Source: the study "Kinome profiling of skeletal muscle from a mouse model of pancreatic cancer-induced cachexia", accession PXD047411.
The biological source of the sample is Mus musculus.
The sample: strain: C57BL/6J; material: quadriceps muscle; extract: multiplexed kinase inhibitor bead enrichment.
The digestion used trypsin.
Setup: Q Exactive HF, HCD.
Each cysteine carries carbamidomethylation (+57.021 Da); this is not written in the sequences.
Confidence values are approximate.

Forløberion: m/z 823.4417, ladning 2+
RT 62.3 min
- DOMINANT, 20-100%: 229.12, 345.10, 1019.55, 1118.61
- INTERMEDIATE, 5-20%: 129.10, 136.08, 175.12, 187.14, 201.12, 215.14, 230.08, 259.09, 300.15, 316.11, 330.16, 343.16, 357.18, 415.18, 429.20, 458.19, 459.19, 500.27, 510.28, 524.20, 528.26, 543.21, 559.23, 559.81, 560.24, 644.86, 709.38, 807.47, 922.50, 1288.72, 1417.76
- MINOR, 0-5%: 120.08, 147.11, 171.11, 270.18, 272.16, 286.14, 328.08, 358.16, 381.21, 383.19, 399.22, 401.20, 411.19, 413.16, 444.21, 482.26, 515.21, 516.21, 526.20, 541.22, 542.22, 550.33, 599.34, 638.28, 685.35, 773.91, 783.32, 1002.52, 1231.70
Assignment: VEEGIVPDKEYVLR - 0.99
Monoisotopic mass: 1644.8723 Da | Intensity explained: 64% | Backbone bonds with an ion: 10 of 13 | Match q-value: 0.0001 | Species: Mus musculus
Explained peaks: {"175.12": "y1", "550.33": "y4", "807.47": "y6", "922.50": "y7", "1019.55": "y8", "510.28": "y8^2", "1118.61": "y9", "559.81": "y9^2", "1231.70": "y10", "1288.72": "y11", "644.86": "y11^2", "1417.76": "y12", "709.38": "y12^2", "773.91": "y13^2", "229.12": "b2", "358.16": "b3", "415.18": "b4", "528.26": "b5", "1002.52": "y8-17", "201.12": "a2", "330.16": "a3", "500.27": "a5", "171.11": "internal GI", "259.09": "internal EE", "270.18": "internal GIV", "300.15": "internal EGI", "316.11": "internal EEG", "399.22": "internal EGIV", "429.20": "internal EEGI", "136.08": "immonium Y"}